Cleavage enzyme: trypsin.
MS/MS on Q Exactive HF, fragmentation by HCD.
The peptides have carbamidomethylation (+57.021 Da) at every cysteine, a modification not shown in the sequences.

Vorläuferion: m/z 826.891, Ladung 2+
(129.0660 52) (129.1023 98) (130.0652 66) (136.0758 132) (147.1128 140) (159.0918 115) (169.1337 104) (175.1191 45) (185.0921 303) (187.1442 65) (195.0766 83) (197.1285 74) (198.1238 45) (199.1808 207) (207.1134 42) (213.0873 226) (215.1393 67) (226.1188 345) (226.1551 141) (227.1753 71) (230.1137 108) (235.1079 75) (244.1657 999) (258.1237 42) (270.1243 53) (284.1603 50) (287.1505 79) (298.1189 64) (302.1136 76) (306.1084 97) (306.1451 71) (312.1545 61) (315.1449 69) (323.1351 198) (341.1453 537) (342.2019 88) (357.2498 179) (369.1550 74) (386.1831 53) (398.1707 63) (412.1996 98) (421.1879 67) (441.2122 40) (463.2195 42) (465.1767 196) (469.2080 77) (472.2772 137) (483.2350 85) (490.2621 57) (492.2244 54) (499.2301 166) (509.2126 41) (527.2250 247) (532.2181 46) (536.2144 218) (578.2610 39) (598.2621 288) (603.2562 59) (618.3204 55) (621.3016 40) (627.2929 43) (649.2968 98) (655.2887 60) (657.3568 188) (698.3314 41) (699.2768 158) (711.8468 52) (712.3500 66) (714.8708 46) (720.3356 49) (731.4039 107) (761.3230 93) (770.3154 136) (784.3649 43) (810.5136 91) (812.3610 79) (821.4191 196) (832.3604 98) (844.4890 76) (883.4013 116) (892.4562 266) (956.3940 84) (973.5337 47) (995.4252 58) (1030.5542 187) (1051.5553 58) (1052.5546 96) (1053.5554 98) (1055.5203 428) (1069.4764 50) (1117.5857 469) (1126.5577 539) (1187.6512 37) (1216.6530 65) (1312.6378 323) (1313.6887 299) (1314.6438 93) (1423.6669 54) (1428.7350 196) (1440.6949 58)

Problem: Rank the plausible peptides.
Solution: DPQWAYAYWDIPK [very strong, 99%]

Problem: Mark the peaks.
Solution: 244.1657 -> y2 | 1126.5577 -> y9 | 341.1453 -> b3 | 1055.5203 -> y8 | 226.1188 -> internal PQ | 1312.6378 -> y10 | 185.0921 -> a2 | 598.2621 -> b5 | 892.4562 -> y7 | 527.2250 -> b4 | 213.0873 -> b2 | 536.2144 -> internal AYWD | 323.1351 -> b3-H2O | 465.1767 -> internal YWD | 821.4191 -> y6 | 357.2498 -> y3 | 499.2301 -> a4 | 226.1551 -> y2-H2O | 147.1128 -> y1 | 472.2772 -> y4 | 136.0758 -> Y immonium | 159.0918 -> W immonium | 129.1023 -> y1-H2O | 412.1996 -> internal PQW | 832.3604 -> b7 | 761.3230 -> b6 | 483.2350 -> internal PQWA | 195.0766 -> b2-H2O | 287.1505 -> internal QW-CO | 469.2080 -> internal AYAY | 302.1136 -> internal WD | 235.1079 -> internal AY | 306.1451 -> internal AYA | 315.1449 -> internal QW | 421.1879 -> internal WAY | 712.3500 -> y11-H2O(2+) M+1 | 398.1707 -> internal YAY | 995.4252 -> b8 | 1440.6949 -> y11 | 1423.6669 -> y11-NH3 | 492.2244 -> internal WAYA | 386.1831 -> internal QWA | 711.8468 -> y11-H2O(2+) | 198.1238 -> internal PQ-CO | 207.1134 -> internal AY-CO | 258.1237 -> internal WA | 509.2126 -> b4-H2O | 578.2610 -> internal YWDI

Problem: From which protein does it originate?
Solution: Sll0185 protein (sll0185, Q55770), residues 109 to 121.

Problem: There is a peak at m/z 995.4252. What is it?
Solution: The annotation at m/z 995.4252 is b8, which stands for the first 8 residues (DPQWAYAY), charge 1+.

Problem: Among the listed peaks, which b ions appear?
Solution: b2, b3, b4, b5, b6, b7 and b8.